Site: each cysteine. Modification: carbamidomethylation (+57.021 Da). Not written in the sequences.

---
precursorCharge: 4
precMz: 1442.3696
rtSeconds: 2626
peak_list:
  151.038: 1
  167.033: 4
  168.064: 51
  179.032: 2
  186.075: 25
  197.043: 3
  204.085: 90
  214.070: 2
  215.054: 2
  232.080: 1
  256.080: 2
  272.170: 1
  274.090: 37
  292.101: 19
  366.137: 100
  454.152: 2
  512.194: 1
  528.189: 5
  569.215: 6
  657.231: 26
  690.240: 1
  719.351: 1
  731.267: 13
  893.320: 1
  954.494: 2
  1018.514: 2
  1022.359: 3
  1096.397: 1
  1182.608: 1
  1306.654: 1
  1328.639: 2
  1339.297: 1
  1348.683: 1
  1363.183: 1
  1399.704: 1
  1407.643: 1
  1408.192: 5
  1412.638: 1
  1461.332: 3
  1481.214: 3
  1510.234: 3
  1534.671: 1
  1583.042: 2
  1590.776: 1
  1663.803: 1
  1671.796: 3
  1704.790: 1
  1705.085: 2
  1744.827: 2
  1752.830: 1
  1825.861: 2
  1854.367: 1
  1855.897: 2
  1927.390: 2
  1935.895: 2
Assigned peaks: no ion series assigned
Shortlist: none found
Precursor neutral mass: 5765.449 Da

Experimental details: Enzyme used for proteolysis: trypsin. Spectra were acquired by HCD fragmentation.